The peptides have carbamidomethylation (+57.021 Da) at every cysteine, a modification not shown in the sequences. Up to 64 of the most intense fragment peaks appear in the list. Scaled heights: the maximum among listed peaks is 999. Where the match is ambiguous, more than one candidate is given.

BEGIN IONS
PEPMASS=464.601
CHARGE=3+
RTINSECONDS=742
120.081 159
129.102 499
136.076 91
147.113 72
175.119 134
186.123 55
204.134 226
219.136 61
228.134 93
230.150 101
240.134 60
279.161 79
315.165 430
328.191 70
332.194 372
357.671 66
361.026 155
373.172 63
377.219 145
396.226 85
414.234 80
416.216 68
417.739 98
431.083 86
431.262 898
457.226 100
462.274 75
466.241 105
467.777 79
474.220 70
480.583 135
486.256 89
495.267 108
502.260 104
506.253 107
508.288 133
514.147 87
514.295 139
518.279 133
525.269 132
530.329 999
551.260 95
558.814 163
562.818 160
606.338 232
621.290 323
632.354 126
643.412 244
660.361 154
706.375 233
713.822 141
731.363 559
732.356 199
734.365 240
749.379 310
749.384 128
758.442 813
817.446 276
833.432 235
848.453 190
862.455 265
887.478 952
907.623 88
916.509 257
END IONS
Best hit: KFTKEDIVVQGK
Probability: 0.99
Modified residues: none; Chemical formula: C63H106N16O19; Monoisotopic mass: 1390.7820 Da; Cleavages seen: 11 of 11; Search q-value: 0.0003; Protein: Uncharacterized protein (CHLRE_05g244950v5, A8I5F7); Species: Chlamydomonas reinhardtii
What each peak is: 530.329 -> y5, 887.478 -> y8, 431.262 -> y4, 758.442 -> y7, 731.363 -> b6-H2O, 129.102 -> y1-H2O, 315.165 -> y3-NH3, 332.194 -> y3, 862.455 -> b7, 643.412 -> y6, 204.134 -> y2, 732.356 -> b6-NH3, 558.814 -> y10 2+, 120.081 -> imm F, 377.219 -> b3, 508.288 -> y9 2+, 749.384 -> b6, 632.354 -> y11 2+, 230.150 -> internal-TK, 457.226 -> internal-EDIV, 228.134 -> internal-VQ, 486.256 -> internal-KEDI, 414.234 -> y4-NH3, 147.113 -> y1, 474.220 -> internal-TKED, 373.172 -> internal-KED, 186.123 -> y2-H2O

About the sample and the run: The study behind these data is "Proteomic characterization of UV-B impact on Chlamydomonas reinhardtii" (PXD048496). Sample species: Chlamydomonas reinhardtii. The sample: material: cells, membrane-enriched pellet; treatment: control (UV-B blocked); time: 16 h; medium: High Salt Medium. Digested with trypsin. Measurements were performed with Q Exactive HF as the instrument.